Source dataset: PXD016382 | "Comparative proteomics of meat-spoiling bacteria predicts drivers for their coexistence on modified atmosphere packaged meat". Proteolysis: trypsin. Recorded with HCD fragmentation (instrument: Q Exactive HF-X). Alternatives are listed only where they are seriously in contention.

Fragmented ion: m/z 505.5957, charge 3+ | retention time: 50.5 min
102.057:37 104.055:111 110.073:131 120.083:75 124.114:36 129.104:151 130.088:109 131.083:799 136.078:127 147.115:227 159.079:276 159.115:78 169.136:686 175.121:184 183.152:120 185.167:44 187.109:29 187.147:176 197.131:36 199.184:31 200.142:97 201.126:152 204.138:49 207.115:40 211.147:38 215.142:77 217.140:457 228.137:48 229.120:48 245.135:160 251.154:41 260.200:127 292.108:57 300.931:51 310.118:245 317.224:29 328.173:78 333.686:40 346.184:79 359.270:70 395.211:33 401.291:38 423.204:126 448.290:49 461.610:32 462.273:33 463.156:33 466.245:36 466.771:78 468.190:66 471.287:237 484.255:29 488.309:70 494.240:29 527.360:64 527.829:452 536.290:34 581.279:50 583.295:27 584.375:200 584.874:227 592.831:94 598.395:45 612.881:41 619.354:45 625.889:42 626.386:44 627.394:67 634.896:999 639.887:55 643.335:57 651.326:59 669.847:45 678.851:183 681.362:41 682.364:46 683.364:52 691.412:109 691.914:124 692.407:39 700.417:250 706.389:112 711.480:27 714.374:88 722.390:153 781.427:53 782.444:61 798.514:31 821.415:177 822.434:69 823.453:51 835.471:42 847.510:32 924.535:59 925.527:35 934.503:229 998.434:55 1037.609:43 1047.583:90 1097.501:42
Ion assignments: a2 at 131.083 | b2 at 159.079 | internal-GDH at 310.118 | y4-NH3 at 471.287 | y8 at 934.503 | y1 at 147.115 | y12++ at 678.851 | y7 at 821.415 | y1-H2O at 129.104 | imm H at 110.073 | y2 at 260.200 | internal-GDHL at 423.204 | y6 at 706.389 | imm M at 104.055 | y1-NH3 at 130.088 | y10++ at 592.831 | y9 at 1047.583 | y13++ at 714.374 | y3 at 359.270 | y4 at 488.309 | b5 at 468.190 | b6 at 581.279 | y12-H2O++ at 669.847 | y5 at 619.354 | imm E at 102.057 | internal-DSME at 463.156
Best candidate: SAGDHLLDSMEVIK, 0.99
PTMs: none
Calculated mass: 1513.7446 Da
Precursor mass error: +13.6 ppm
Protein match: Helix-turn-helix transcriptional regulator (RAK27_03760, A0AAW9JW89)
Location: 187-200
Taxon: Carnobacterium maltaromaticum
Precursor neutral mass: 1513.765 Da
Order taken from the database: G3-D4